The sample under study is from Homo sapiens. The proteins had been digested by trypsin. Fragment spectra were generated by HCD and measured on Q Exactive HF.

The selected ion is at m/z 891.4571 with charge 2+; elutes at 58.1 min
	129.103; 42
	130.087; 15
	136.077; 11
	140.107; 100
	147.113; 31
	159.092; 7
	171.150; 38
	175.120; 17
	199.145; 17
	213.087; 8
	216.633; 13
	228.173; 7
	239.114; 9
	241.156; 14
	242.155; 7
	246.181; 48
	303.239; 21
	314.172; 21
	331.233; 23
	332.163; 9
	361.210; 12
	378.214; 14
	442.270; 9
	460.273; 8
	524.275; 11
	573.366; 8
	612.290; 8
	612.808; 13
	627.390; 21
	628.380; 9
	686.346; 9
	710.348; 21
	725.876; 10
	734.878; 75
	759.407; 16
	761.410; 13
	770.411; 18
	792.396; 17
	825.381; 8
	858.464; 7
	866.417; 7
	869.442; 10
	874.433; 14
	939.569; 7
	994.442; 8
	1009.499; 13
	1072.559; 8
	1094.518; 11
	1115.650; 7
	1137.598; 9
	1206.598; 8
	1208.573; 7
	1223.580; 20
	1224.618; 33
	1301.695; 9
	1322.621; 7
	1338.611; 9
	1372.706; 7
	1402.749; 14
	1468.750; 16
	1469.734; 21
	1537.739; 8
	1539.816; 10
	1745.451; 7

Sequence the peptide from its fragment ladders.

Precursor at m/z 891.4571 and 2+, hence neutral mass 1780.900 Da.

Stepping through the y ions from the C-terminus, beginning from water plus a proton (19.018):
y1 147.113: +128.095 = K
y2 246.181: +99.068 = V
y3 361.210: +115.029 = D
y4 524.275: +163.065 = Y
y5 710.348: +186.073 = W
y6 825.381: +115.033 = D
y? 1009.499: +184.118 = tentatively A + L/I, order unknown
y? 1137.598: +128.099 = K
y? 1224.618: +87.020 = S
y? 1468.750: +244.132 = tentatively F + P, or L/I + M, order unknown
Delta mass, final y ion to intact peptide (MH+): 313.16 = an unread stretch

b series (read from the N-terminus; start 1.007, a proton):
b2 199.145: +198.138 = perhaps V + V
b3 314.172: +115.027 = D
b? 1072.559: +758.387 = an unread stretch

Combined: <198.138>D<244.132>SK<184.118>DWYDVK. These steps give only the mass of each gap.

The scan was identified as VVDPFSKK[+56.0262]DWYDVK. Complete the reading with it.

VV accounts for the 198.138 gap (calc. 198.137).
PF accounts for the 244.132 gap (calc. 244.121).
K[+56.0262] accounts for the 184.118 gap (calc. 184.121).
Peptide mass: 1780.904 Da (calculated).

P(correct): 85%
Ion assignments:
- y11++, 734.878
- y2, 246.181
- y1-H2O, 129.103
- a2, 171.150
- y9, 1224.618
- y1, 147.113
- y5, 710.348
- b3, 314.172
- y12++, 792.396
- b2, 199.145
- y11, 1468.750
- int PFSKK[+56.0262]D, 759.407
- y1-NH3, 130.087
- b7-H2O++, 378.214
- y7, 1009.499
- y9++, 612.808
- y3, 361.210
- Y immonium, 136.077
- y4, 524.275
- y11-H2O++, 725.876
- int PFS, 332.163
- y10++, 686.346
- y8, 1137.598
- b9, 1072.559
- int DP, 213.087
- y9-H2O, 1206.598
- y6, 825.381
- W immonium, 159.092
- y2-H2O, 228.173